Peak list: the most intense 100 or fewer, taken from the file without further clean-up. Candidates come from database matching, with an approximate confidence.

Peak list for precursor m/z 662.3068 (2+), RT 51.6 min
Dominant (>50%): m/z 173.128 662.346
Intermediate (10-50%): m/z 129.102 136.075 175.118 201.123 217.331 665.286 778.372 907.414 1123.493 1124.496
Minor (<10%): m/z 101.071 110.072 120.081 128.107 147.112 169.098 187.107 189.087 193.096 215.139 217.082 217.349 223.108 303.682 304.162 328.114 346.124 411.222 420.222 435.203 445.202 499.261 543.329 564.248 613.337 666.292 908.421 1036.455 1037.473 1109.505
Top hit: TVSEELTEMER
Certainty: firm, 99%
Other possibilities: -
Mods: none; Theoretical neutral mass: 1322.6024 Da; Error: -2.5 ppm; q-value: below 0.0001; Measured neutral mass: 1322.599 Da; Residues the ladder does not order: T1-V2
Fragment annotation: 173.13 = a2, 1123.49 = y9, 201.12 = b2, 1124.50 = y9 M+1, 175.12 = y1, 665.29 = y5, 778.37 = y6, 907.41 = y7, 217.08 = int SE, 1036.46 = y8, 435.20 = y3, 564.25 = y4, 445.20 = y7-H2O++, 666.29 = y5 M+1, 346.12 = int SEE, 189.09 = int SE-CO, 215.14 = int LT, 908.42 = y7 M+1, 187.11 = int VS, 304.16 = y2, 328.11 = int SEE-H2O, 169.10 = int VS-H2O

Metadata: Source organism: Streptococcus mutans serotype C. Recorded for this sample: material: cytoplasmic membrane; medium: Terleckyj defined medium; genotype: wild type. The proteins had been digested by trypsin. Run on Q Exactive HF.